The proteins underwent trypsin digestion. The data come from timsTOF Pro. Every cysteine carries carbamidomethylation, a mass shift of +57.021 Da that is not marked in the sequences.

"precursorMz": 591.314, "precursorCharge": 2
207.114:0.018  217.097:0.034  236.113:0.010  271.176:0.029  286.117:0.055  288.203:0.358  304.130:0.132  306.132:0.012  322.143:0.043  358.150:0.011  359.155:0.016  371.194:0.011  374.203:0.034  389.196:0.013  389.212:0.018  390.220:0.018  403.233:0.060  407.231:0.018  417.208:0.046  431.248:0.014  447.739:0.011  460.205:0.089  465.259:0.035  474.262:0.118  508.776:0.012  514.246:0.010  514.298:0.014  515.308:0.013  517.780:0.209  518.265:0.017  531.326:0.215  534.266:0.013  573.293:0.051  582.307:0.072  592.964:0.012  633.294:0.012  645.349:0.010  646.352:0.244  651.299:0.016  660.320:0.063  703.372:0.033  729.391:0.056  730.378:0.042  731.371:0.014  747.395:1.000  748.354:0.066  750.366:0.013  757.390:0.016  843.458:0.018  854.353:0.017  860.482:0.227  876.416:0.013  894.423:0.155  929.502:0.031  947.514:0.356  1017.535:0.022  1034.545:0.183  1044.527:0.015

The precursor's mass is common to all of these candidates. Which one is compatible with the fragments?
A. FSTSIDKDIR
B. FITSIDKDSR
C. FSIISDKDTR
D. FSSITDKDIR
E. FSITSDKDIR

D (FSSITDKDIR).

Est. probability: 99%
Explained peaks:
207.114: a2
217.097: b2-H2O
271.176: y2-NH3
288.203: y2
304.130: b3-H2O
322.143: b3
359.155: int(DKD)
374.203: y6²⁺
403.233: y3
417.208: b4-H2O
460.205: int(TDKD)
465.259: y8-H2O²⁺
474.262: y8²⁺
508.776: y9-H2O²⁺
514.298: y4-NH3
517.780: y9²⁺
518.265: b5-H2O
531.326: y4
582.307: precursor-H2O²⁺
633.294: b6-H2O
646.352: y5
651.299: b6
729.391: y6-H2O
730.378: y6-NH3
747.395: y6
843.458: y7-NH3
860.482: y7
876.416: b8-H2O
894.423: b8
929.502: y8-H2O
947.514: y8
1017.535: y9-NH3
1034.545: y9